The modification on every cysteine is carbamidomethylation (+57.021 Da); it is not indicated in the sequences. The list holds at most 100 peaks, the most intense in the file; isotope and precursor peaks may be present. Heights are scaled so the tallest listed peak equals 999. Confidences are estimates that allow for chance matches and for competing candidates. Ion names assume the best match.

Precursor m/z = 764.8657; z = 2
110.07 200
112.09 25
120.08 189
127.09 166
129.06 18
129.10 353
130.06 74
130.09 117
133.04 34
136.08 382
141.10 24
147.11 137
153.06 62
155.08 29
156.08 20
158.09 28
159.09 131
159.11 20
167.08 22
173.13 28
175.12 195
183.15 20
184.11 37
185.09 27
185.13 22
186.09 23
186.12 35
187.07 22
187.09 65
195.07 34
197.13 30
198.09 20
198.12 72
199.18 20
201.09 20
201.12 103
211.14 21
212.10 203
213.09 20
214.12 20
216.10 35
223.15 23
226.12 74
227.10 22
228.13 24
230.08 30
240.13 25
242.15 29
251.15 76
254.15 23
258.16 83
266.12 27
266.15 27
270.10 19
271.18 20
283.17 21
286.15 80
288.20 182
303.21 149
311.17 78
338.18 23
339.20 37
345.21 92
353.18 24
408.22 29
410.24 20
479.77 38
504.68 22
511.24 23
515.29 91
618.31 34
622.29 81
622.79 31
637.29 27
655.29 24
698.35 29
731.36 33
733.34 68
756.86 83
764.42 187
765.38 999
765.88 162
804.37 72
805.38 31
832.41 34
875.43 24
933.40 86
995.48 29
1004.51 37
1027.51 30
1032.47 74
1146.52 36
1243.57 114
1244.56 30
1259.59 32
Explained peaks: 147.11 (y1), 345.21 (y3), 618.31 (y6), 804.37 (y8), 933.40 (y9), 1032.47 (y10), 1146.52 (y11), 1243.57 (y12), 622.29 (y12(2+)), 286.15 (b2), 129.10 (y1-18), 130.09 (y1-17), 258.16 (a2), 311.17 (int(PNV)), 159.09 (imm. W), 622.79 (y12(2+) isotope), 805.38 (y8 isotope), 1244.56 (y12 isotope)
ID: VWPNVEADGSEPTK
Assignment confidence: firm
Other possibilities: n/a
Mods: none; Chemical formula: C67H101N17O24; Theoretical neutral mass: 1527.7205 Da; Error: -2.4 ppm; Intensity explained: 24%; Bonds covered: 8 of 13; Species: Homo sapiens

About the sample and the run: The sample under study is from Homo sapiens. Proteins were proteolysed with trypsin. Fragment spectra were generated by HCD and measured on Q Exactive.